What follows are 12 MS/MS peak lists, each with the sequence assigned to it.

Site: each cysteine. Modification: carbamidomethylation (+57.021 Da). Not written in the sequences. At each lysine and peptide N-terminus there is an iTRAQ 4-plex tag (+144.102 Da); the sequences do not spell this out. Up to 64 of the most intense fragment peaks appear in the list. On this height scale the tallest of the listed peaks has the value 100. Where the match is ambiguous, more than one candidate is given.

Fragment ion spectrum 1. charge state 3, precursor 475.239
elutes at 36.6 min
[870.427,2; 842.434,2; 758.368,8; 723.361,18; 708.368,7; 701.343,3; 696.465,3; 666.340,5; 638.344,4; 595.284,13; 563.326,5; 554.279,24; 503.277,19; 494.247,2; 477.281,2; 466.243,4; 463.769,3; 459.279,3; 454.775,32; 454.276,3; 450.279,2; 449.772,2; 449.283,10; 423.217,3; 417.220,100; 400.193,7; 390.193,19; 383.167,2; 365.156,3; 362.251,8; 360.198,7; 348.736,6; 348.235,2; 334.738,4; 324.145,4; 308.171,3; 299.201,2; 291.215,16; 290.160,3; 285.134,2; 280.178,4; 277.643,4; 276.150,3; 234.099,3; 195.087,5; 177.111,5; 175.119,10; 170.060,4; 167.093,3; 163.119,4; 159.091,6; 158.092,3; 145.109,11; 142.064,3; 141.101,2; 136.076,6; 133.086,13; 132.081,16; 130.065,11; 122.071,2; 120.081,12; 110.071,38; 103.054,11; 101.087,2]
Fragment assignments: 110.07 (Imm-H) | 120.08 (Imm-F) | 136.08 (Imm-Y) | 145.11 (whole tag) | 158.09 (y1-NH3) | 167.09 (HG-CO internal) | 175.12 (y1) | 195.09 (HG internal) | 276.15 (b1) | 277.64 (y5 2+) | 285.13 (FH internal) | 360.20 (y3) | 390.19 (b2) | 400.19 (y4-NH3) | 417.22 (y4) | 503.28 (b3) | 554.28 (y5) | 638.34 (a4) | 666.34 (b4) | 701.34 (y6) | 723.36 (b5) | 758.37 (y7) | 842.43 (a6) | 870.43 (b6)
Candidates, best first:
1) MNLYGFHGGQR, 0.99

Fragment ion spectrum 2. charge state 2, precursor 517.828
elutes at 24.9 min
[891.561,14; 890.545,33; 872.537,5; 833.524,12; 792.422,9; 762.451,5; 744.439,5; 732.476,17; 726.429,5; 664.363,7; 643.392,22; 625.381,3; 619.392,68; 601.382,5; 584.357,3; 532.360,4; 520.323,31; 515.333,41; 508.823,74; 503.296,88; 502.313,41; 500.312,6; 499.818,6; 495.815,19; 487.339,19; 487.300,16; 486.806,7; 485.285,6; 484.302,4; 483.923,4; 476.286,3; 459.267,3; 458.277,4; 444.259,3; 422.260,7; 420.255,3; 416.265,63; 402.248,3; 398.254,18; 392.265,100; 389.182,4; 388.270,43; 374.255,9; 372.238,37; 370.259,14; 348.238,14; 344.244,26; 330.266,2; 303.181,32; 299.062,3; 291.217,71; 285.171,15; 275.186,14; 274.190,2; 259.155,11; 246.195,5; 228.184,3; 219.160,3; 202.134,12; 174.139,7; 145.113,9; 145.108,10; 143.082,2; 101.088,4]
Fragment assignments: 202.13 (b1) | 274.19 (y1-NH3) | 275.19 (a2) | 285.17 (b2-H2O) | 291.22 (y1) | 303.18 (b2) | 374.26 (y2-H2O) | 388.27 (a3) | 392.27 (y2) | 398.25 (b3-H2O) | 416.27 (b3) | 487.34 (a4) | 502.31 (y3-H2O) | 503.30 (y3-NH3) | 508.82 (prec-H2O 2+) | 515.33 (b4) | 520.32 (y3) | 601.38 (y4-H2O) | 619.39 (y4) | 625.38 (b5-H2O) | 643.39 (b5) | 726.43 (b6-H2O) | 732.48 (y5) | 744.44 (b6) | 833.52 (y6)
Candidates, best first:
1) GTLVQTK, 0.99

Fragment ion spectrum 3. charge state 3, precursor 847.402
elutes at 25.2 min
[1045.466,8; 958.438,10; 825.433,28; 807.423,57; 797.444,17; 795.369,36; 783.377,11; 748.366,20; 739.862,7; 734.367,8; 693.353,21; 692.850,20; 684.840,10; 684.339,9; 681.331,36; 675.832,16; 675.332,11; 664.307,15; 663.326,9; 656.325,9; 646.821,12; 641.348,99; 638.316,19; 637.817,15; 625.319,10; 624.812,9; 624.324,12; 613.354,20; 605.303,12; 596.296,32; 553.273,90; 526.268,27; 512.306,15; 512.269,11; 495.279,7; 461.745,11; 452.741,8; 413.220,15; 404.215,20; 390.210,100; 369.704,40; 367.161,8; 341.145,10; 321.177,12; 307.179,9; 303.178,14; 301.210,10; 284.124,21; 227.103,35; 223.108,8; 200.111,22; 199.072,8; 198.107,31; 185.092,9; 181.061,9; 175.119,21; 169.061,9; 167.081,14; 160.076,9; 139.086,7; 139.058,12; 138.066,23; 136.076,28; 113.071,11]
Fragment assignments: 136.08 (Imm-Y) | 167.08 (PS-H2O internal) | 175.12 (y1) | 185.09 (PS internal) | 227.10 (EP internal) | 284.12 (GEP internal) | 301.21 (b1) | 303.18 (y2) | 321.18 (b5 2+) | 341.15 (PGGE internal) | 369.70 (b6 2+) | 390.21 (y3) | 404.22 (b7-H2O 2+) | 413.22 (b7 2+) | 452.74 (b8-H2O 2+) | 461.75 (b8 2+) | 495.28 (b4-NH3) | 512.31 (b4) | 526.27 (b9 2+) | 553.27 (y4) | 596.30 (b11-H2O 2+) | 605.30 (b11 2+) | 613.35 (a5) | 624.32 (b5-NH3) | 641.35 (b5) | 646.82 (b12-H2O 2+) | 663.33 (y5-H2O) | 664.31 (y5-NH3) | 675.33 (b13-H2O 2+) | 675.83 (b13-H2O 2+ iso1) | 681.33 (y5) | 684.34 (b13 2+) | 684.84 (b13 2+ iso1) | 748.37 (b14 2+) | 795.37 (y6) | 807.42 (b7-H2O) | 825.43 (b7) | 958.44 (y7) | 1045.47 (y8)
Candidates, best first:
1) RPGGEPSPEGTTGQSYNQYSQR, 0.99

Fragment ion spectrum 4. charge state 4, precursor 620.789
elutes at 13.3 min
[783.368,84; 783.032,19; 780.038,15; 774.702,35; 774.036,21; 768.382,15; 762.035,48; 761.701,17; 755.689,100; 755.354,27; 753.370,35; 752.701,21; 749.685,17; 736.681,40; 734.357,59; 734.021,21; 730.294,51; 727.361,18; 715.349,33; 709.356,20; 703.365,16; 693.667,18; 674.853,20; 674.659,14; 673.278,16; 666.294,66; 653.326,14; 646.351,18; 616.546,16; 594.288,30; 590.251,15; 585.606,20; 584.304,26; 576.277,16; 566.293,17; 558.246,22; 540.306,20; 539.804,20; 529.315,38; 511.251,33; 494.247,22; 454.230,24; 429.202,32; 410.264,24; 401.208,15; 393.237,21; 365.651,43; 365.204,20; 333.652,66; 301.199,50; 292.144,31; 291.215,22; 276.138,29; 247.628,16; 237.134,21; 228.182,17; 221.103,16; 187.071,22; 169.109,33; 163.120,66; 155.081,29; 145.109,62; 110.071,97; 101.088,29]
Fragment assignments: 110.07 (Imm-H) | 145.11 (whole tag) | 292.14 (b1) | 365.20 (b2-CH4SO) | 365.65 (b5 2+) | 401.21 (a2) | 429.20 (b2) | 454.23 (PGLGE internal) | 494.25 (b3-CH4SO) | 511.25 (PGLGEG internal) | 558.25 (b3) | 666.29 (b5-CH4SO) | 709.36 (y8-H2O) | 727.36 (y8) | 730.29 (b5) | 755.35 (b19 3+)
Candidates, best first:
1) M[Oxidation]HEGDEGPGHHHKPGLGEGTP, 0.90

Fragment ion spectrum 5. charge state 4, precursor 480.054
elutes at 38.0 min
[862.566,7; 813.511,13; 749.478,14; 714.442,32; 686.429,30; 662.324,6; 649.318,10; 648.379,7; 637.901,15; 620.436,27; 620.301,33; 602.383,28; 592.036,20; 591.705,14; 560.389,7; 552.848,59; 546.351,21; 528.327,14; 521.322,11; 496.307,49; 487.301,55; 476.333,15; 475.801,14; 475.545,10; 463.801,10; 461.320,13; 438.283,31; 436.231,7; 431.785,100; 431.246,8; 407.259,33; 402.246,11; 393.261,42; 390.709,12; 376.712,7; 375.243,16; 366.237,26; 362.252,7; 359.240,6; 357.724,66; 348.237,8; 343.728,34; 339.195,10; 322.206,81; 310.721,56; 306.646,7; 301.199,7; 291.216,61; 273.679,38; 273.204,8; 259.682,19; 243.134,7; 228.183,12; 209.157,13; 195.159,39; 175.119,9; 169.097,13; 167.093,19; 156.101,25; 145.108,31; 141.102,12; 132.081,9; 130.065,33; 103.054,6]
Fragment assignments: 141.10 (PA-CO internal) | 145.11 (whole tag) | 169.10 (PA internal) | 209.16 (b1 2+) | 243.13 (LE internal) | 273.20 (y1-H2O) | 273.68 (b2 2+) | 291.22 (y1) | 310.72 (y3 2+) | 322.21 (b3 2+) | 357.72 (b4 2+) | 366.24 (y4-H2O 2+) | 375.24 (y4 2+) | 407.26 (b5 2+) | 431.79 (y5 2+) | 463.80 (b6 2+) | 475.80 (prec-NH3 4+) | 487.30 (y6-H2O 2+) | 496.31 (y6 2+) | 528.33 (b7 2+) | 546.35 (b2) | 552.85 (y7 2+) | 602.38 (y8 2+) | 620.44 (y3) | 637.90 (y9 2+) | 686.43 (y10 2+) | 714.44 (b4) | 749.48 (y4) | 813.51 (b5) | 862.57 (y5)
Candidates, best first:
1) KEPAVLELEGKK, 0.99

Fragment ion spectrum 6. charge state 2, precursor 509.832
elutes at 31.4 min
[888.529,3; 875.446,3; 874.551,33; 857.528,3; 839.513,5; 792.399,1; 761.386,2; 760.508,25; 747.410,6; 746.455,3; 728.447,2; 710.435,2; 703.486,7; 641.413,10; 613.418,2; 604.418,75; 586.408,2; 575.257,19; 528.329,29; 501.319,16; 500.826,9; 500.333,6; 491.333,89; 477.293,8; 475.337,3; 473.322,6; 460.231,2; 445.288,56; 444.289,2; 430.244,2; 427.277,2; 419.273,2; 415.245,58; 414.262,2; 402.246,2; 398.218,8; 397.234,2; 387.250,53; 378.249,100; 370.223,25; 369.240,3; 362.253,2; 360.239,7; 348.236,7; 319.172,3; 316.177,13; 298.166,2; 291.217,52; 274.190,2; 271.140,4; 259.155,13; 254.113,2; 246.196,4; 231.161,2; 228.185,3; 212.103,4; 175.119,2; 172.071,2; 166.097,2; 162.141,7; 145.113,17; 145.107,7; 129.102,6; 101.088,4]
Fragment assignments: 231.16 (a1) | 259.16 (b1) | 274.19 (y1-NH3) | 291.22 (y1) | 298.17 (b2-H2O) | 316.18 (b2) | 360.24 (y2-H2O) | 378.25 (y2) | 387.25 (a3) | 397.23 (b3-H2O) | 398.22 (b3-NH3) | 415.25 (b3) | 473.32 (y3-H2O) | 491.33 (y3) | 500.33 (a4) | 500.83 (prec-H2O 2+) | 501.32 (prec-NH3 2+) | 528.33 (b4) | 586.41 (y4-H2O) | 604.42 (y4) | 613.42 (a5) | 641.41 (b5) | 703.49 (y5) | 710.44 (b6-H2O) | 728.45 (b6) | 760.51 (y6)
Candidates, best first:
1) NGVILSK, 0.90

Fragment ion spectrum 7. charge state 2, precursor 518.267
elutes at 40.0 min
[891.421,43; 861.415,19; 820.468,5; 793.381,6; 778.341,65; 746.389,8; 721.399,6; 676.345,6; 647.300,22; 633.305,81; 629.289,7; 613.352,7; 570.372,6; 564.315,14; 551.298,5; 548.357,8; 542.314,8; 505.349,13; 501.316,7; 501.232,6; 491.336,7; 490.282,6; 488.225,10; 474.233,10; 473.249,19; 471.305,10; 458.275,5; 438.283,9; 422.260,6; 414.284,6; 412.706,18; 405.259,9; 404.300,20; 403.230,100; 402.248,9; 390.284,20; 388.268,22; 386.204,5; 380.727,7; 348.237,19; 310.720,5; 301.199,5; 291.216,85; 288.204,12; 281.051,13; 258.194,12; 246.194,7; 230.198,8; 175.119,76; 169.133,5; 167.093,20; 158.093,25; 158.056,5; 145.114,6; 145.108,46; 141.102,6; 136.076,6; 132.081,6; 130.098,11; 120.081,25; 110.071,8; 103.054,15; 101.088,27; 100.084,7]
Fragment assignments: 145.11 (whole tag) | 158.09 (y1-NH3) | 175.12 (y1) | 230.20 (a1) | 258.19 (b1) | 386.20 (y3-NH3) | 403.23 (y3) | 490.28 (a3) | 501.23 (y4-NH3) | 629.29 (y5-H2O) | 633.31 (b4) | 647.30 (y5) | 746.39 (b5) | 778.34 (y6) | 861.42 (b6)
Candidates, best first:
1) LMEDLDR, 0.95

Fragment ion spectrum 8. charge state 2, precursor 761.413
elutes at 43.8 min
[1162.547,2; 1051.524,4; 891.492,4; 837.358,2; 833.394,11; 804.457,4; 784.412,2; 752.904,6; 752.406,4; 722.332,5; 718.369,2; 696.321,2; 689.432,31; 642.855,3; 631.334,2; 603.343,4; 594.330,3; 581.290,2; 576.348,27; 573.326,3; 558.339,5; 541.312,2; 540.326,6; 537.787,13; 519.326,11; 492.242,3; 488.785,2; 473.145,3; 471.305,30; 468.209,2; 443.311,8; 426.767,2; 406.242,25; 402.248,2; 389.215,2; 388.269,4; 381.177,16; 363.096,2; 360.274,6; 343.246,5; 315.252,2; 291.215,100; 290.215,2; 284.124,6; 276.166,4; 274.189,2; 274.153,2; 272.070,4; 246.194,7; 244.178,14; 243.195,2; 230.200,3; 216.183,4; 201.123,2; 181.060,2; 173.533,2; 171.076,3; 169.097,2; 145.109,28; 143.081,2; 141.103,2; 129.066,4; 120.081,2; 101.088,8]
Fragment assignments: 145.11 (whole tag) | 216.18 (a1) | 244.18 (b1) | 274.19 (y1-NH3) | 291.22 (y1) | 315.25 (a2) | 343.25 (b2) | 363.10 (CSD internal) | 389.22 (y2-NH3) | 406.24 (y2) | 443.31 (a3) | 471.31 (b3) | 519.33 (y3) | 558.34 (y4-H2O) | 576.35 (y4) | 581.29 (y9-H2O 2+) | 603.34 (a4) | 631.33 (b4) | 689.43 (y5) | 718.37 (b5) | 752.41 (prec-H2O 2+) | 752.90 (prec-NH3 2+) | 804.46 (y6) | 833.39 (b6) | 891.49 (y7) | 1051.52 (y8) | 1162.55 (y9-NH3)
Candidates, best first:
1) VVQCSDLGLDK, 0.99

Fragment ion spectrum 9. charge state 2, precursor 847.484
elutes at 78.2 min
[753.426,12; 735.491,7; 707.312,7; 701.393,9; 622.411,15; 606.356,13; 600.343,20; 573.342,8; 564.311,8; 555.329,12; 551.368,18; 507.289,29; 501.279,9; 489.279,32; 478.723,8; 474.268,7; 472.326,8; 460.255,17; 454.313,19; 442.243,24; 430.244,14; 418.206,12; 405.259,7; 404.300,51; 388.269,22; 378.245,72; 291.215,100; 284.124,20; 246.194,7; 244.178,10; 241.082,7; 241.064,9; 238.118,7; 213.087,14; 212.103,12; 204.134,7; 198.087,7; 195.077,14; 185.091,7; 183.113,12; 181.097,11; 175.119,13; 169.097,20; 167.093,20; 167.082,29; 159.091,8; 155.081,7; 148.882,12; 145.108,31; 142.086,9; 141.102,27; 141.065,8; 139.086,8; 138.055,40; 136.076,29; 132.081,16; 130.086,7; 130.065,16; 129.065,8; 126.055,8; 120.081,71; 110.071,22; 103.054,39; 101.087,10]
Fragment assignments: 120.08 (Imm-F) | 145.11 (whole tag) | 244.18 (b1) | 291.22 (y1) | 404.30 (y2) | 442.24 (b3-H2O) | 460.26 (b3) | 551.37 (y3) | 555.33 (b4-H2O) | 573.34 (b4) | 622.41 (y4) | 701.39 (b5) | 735.49 (y5)
Candidates, best first:
1) VESLQEEIAFLK, 0.99

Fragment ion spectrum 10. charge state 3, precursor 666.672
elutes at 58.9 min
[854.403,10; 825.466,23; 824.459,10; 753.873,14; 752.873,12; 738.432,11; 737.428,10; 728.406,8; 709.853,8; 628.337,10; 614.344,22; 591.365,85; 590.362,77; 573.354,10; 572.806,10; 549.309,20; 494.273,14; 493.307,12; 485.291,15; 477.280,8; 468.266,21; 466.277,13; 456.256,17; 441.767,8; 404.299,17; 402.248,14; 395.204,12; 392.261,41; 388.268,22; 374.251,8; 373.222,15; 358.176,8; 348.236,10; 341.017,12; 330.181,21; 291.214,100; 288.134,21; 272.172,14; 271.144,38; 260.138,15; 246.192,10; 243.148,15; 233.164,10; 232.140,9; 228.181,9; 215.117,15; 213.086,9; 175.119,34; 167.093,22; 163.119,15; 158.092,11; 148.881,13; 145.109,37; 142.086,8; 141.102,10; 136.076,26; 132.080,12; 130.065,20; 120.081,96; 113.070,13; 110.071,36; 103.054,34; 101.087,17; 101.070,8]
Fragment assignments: 136.08 (Imm-Y) | 145.11 (whole tag) | 158.09 (y1-NH3) | 175.12 (y1) | 232.14 (b1) | 243.15 (y4 2+) | 395.20 (b2) | 441.77 (y9 2+) | 466.28 (a3) | 468.27 (y4-NH3) | 485.29 (y4) | 494.27 (b3) | 572.81 (y11 2+) | 752.87 (y15 2+) | 854.40 (b7)
Candidates, best first:
1) SYVSSGEMMVGGLAPGRR, 0.90

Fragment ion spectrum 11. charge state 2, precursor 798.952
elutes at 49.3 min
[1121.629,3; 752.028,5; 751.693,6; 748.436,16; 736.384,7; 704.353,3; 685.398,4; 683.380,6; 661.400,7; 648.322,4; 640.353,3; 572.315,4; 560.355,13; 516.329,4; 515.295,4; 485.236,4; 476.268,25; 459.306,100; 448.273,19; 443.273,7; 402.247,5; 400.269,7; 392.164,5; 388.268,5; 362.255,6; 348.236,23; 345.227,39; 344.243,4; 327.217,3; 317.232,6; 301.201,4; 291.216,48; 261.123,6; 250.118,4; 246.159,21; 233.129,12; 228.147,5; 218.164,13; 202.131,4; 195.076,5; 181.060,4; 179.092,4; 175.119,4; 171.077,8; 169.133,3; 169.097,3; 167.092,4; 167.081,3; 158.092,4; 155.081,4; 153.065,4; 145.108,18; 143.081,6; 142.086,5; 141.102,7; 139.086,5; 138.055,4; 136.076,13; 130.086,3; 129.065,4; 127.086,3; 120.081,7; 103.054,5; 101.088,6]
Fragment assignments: 136.08 (Imm-Y) | 141.10 (PA-CO internal) | 145.11 (whole tag) | 169.10 (PA internal) | 218.16 (a1) | 233.13 (PY-CO internal) | 246.16 (b1) | 261.12 (PY internal) | 291.22 (y1) | 317.23 (a2) | 327.22 (b2-H2O) | 344.24 (y2-H2O) | 345.23 (b2) | 362.26 (y2) | 392.16 (MPY internal) | 448.27 (a3) | 459.31 (y3) | 476.27 (b3) | 560.36 (y4) | 661.40 (y5) | 736.38 (b5) | 748.44 (y6) | 1121.63 (y9)
Candidates, best first:
1) TVMPYISTTPAK, 0.99

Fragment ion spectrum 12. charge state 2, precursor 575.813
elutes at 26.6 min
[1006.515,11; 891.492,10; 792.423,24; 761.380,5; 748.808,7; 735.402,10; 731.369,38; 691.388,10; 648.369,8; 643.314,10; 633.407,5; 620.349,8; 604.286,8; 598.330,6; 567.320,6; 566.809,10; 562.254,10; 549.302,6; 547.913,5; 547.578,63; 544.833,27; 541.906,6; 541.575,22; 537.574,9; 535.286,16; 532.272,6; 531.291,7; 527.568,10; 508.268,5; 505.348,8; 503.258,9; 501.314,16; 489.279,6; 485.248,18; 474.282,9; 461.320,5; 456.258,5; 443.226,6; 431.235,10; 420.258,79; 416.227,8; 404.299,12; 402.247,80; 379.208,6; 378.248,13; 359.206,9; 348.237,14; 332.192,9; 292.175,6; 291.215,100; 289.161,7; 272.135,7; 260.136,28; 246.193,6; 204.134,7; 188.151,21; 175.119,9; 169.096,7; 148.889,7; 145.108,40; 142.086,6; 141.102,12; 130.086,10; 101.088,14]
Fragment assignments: 145.11 (whole tag) | 260.14 (b1) | 291.22 (y1) | 359.21 (b2) | 402.25 (y2-H2O) | 416.23 (b3) | 420.26 (y2) | 485.25 (b4-H2O) | 503.26 (b4) | 535.29 (y3) | 566.81 (prec-H2O 2+) | 598.33 (b5-H2O) | 648.37 (y4) | 731.37 (b6) | 735.40 (y5) | 792.42 (y6) | 891.49 (y7)
Candidates, best first:
1) DVGSLDEK, 0.99

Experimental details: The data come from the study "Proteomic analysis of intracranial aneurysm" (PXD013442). The biological material was derived from Homo sapiens. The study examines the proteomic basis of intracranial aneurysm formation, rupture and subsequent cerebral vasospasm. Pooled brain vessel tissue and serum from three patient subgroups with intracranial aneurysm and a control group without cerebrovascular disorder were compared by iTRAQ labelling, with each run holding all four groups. Recorded for this sample: material: brain vessel tissue; groups in itraq mix: control and three intracranial aneurysm subgroups (pooled). The proteins had been digested by trypsin. Recorded with HCD fragmentation (instrument: LTQ Orbitrap).